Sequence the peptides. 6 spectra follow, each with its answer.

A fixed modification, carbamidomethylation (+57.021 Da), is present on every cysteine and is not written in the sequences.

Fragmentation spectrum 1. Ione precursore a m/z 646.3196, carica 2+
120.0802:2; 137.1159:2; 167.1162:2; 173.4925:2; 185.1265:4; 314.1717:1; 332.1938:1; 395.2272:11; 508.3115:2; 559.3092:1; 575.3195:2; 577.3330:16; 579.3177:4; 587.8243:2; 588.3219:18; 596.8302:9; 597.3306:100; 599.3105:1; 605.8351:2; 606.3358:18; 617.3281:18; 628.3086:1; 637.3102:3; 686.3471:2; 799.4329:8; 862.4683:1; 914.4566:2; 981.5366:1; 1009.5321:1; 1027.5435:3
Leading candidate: R[Label:13C(6)15N(4)]IDIS[Phospho]PSTFR[Label:13C(6)15N(4)], confident
Assignments:
- 120.08: Imm-F
- 167.12: y1-H2O
- 185.13: y1
- 332.19: y2
- 395.23: b3
- 508.31: b4
- 577.33: b5-H3PO4
- 597.33: parent-H3PO4^2
- 617.33: y5
- 637.31: parent-H2O^2
- 686.35: y6-H3PO4
- 799.43: y7-H3PO4
- 862.47: b8-H3PO4
- 914.46: y8-H3PO4
- 1009.53: b9-H3PO4
- 1027.54: y9-H3PO4

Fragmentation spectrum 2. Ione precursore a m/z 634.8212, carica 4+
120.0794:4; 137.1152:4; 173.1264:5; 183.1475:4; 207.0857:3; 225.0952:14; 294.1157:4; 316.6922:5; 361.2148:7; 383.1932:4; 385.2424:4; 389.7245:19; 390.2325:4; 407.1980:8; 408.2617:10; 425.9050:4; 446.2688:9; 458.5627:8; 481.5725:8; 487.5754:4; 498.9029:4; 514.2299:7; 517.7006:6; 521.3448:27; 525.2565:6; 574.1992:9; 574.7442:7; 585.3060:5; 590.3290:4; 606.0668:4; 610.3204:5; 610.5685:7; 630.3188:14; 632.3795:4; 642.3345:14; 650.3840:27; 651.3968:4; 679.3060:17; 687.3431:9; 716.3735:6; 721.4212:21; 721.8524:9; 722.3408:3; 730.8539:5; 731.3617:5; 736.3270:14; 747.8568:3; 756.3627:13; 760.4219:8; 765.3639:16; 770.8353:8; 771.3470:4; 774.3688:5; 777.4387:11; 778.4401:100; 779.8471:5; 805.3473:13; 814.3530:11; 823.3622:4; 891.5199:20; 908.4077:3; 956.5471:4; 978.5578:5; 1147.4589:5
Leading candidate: HSS[Phospho]IS[Phospho]PVR[Label:13C(6)15N(4)]LPLNSSLGAELSR[Label:13C(6)15N(4)]K[Label:13C(6)15N(2)], probable or HS[Phospho]SIS[Phospho]PVR[Label:13C(6)15N(4)]LPLNSSLGAELSR[Label:13C(6)15N(4)]K[Label:13C(6)15N(2)], unlikely
Localization is not certain.
Assignments (best match):
- 137.12: y1-H2O
- 207.09: b2-H2O
- 225.10: b2
- 294.12: b3-H3PO4
- 316.69: y5-H2O^2
- 361.21: y6^2
- 389.72: y7^2
- 390.23: y7^2 M+1
- 407.20: b4-H3PO4
- 408.26: y3
- 446.27: y8^2
- 517.70: b8^2
- 521.34: y4
- 525.26: b9-H3PO4^2
- 574.20: b5-H3PO4
- 610.32: parent-H3PO4^4
- 610.57: parent-H3PO4^4 M+1
- 630.32: parent-H2O^4
- 632.38: y5-H2O
- 650.38: y5
- 651.40: y5 M+1
- 679.31: b11^2
- 687.34: b12-H3PO4^2
- 721.42: y6
- 730.85: b13-H3PO4^2
- 731.36: b13-H3PO4^2 M+1
- 736.33: b12^2
- 760.42: y7-H2O
- 770.84: b13-H2O^2
- 771.35: b13-H2O^2 M+1
- 774.37: b14-H3PO4^2
- 778.44: y7
- 779.85: b13^2
- 814.35: b14-H2O^2
- 823.36: b14^2
- 891.52: y8
- 908.41: b16^2
- 978.56: y9
- 1147.46: b9

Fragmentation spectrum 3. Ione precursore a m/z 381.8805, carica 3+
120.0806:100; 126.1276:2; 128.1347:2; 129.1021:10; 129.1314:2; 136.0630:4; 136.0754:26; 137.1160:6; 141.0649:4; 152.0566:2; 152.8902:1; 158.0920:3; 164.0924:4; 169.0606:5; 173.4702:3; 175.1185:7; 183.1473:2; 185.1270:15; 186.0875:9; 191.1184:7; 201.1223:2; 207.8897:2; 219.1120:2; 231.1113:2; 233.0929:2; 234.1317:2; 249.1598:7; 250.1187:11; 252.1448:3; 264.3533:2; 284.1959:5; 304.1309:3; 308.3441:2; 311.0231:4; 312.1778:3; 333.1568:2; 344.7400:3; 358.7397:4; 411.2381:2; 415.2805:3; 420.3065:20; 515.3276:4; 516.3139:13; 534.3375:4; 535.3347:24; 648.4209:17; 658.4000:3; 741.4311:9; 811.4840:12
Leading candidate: FANYIDK[Label:13C(6)15N(2)]VR[Label:13C(6)15N(4)], confident
Assignments:
- 120.08: Imm-F
- 136.08: Imm-Y
- 158.09: int(AN-CO)
- 185.13: y1
- 186.09: int(AN)
- 191.12: a2
- 219.11: b2
- 252.14: int(DK[Label:13C(6)15N(2)])
- 284.20: y2
- 333.16: b3
- 420.31: y3
- 535.33: y4
- 648.42: y5
- 811.48: y6

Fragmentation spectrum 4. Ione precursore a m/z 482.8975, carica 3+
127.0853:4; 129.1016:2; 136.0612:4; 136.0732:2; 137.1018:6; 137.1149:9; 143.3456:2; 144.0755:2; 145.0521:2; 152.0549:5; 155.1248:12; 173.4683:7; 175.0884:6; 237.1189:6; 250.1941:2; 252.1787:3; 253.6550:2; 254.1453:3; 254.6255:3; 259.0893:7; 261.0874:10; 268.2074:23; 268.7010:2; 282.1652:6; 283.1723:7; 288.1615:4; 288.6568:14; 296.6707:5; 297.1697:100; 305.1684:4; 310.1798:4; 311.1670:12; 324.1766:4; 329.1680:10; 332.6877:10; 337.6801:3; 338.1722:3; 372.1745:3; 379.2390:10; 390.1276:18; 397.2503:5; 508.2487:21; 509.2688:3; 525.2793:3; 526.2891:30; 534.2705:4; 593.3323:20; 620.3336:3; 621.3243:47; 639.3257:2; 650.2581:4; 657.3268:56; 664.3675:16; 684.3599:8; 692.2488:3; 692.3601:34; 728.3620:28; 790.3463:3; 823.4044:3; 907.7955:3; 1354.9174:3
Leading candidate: SR[Label:13C(6)15N(4)]QGS[Phospho]LAMEELK[Label:13C(6)15N(2)], probable
Assignments:
- 137.11: y1-H2O
- 155.12: y1
- 237.12: b2-NH3
- 250.19: y2-H2O
- 254.15: b2
- 254.63: b5-H3PO4^2
- 259.09: int(EE)
- 261.09: int(ME)
- 268.21: y2
- 311.17: b6-H3PO4^2
- 329.17: y5^2
- 372.17: int(EEL)
- 379.24: y3-H2O
- 390.13: int(MEE)
- 397.25: y3
- 508.25: b5-H3PO4
- 526.29: y4
- 621.32: b6-H3PO4
- 657.33: y5
- 692.36: b7-H3PO4
- 728.36: y6
- 823.40: b8-H3PO4

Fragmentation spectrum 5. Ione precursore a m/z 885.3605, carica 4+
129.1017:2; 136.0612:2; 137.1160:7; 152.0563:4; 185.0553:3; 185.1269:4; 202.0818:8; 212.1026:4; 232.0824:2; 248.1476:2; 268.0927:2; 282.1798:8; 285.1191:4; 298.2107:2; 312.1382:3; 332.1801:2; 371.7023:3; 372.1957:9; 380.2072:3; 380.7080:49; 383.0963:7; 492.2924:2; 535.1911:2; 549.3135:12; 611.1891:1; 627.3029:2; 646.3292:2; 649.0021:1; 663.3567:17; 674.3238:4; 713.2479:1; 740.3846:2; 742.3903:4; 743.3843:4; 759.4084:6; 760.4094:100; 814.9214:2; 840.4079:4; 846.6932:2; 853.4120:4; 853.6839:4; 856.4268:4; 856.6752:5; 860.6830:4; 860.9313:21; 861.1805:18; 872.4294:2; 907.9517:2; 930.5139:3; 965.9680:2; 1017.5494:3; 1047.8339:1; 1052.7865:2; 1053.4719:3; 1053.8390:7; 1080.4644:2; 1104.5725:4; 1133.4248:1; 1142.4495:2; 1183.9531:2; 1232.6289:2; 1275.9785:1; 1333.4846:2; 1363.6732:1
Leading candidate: SNT[Phospho]PMGDK[Label:13C(6)15N(2)]DDDDDDDADEK[Label:13C(6)15N(2)]MQSSGIPNGGHIR[Label:13C(6)15N(4)], confident
Assignments:
- 185.06: b2-NH3
- 185.13: y1
- 202.08: b2
- 212.10: int(PN)
- 285.12: b3-H3PO4
- 298.21: y2
- 332.18: y6^2
- 372.20: y7-NH3^2
- 380.71: y7^2
- 383.10: b3
- 492.29: y4
- 549.31: y5
- 611.19: b5
- 646.33: y6-NH3
- 663.36: y6
- 743.38: y7-NH3
- 760.41: y7
- 814.92: y15^2
- 872.43: y16^2
- 907.95: y17^2
- 930.51: y9
- 1017.55: y10
- 1052.79: y29^3
- 1104.57: y11
- 1232.63: y12
- 1333.48: b24^2
- 1363.67: y13

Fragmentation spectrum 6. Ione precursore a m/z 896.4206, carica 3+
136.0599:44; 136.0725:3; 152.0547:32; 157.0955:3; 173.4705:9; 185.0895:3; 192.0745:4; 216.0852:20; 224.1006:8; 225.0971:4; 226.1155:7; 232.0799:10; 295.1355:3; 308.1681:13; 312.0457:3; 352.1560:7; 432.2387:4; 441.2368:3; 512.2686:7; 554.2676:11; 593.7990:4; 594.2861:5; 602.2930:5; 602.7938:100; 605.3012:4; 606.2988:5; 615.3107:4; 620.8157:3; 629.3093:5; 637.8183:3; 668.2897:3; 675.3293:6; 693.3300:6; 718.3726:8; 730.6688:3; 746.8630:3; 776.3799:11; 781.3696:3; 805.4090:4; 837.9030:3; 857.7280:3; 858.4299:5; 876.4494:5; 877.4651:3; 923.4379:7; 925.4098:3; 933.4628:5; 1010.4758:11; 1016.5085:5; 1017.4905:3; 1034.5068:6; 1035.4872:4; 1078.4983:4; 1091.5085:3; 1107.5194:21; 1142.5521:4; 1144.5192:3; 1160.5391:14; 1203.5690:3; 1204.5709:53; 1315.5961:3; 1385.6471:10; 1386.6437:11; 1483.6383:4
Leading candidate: LGHPEALSAGTGS[Phospho]PQPPSFTYAQQR[Label:13C(6)15N(4)], confident
Assignments:
- 136.07: Imm-Y
- 157.10: y2^2
- 185.09: int(PS)
- 226.12: int(PQ)
- 308.17: b3
- 441.24: y3
- 512.27: y4
- 554.27: y9^2
- 593.80: y10-H2O^2
- 594.29: y10-NH3^2
- 602.79: y10^2
- 605.30: b6
- 629.31: b14-H3PO4^2
- 675.33: y5
- 693.33: b15-H3PO4^2
- 718.37: b7
- 776.38: y6
- 805.41: b8
- 858.43: b9-H2O
- 876.45: b9
- 877.47: b9 M+1
- 923.44: y7
- 933.46: b10
- 1010.48: y8
- 1016.51: b11-H2O
- 1034.51: b11
- 1091.51: b12
- 1107.52: y9
- 1160.54: b13-H3PO4
- 1204.57: y10
- 1315.60: y11-NH3
- 1385.65: b15-H3PO4
- 1386.64: b15-H3PO4 M+1
- 1483.64: b15

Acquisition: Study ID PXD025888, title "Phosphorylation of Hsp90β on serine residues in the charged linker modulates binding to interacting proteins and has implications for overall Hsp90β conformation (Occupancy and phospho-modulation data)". Sample origin: Homo sapiens. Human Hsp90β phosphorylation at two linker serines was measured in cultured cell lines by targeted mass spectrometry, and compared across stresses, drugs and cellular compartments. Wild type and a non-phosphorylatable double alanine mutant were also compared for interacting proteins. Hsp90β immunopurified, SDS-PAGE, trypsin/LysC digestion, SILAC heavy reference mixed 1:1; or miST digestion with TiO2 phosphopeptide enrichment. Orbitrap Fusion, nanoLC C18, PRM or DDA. For these measurements the instrument was Orbitrap Fusion.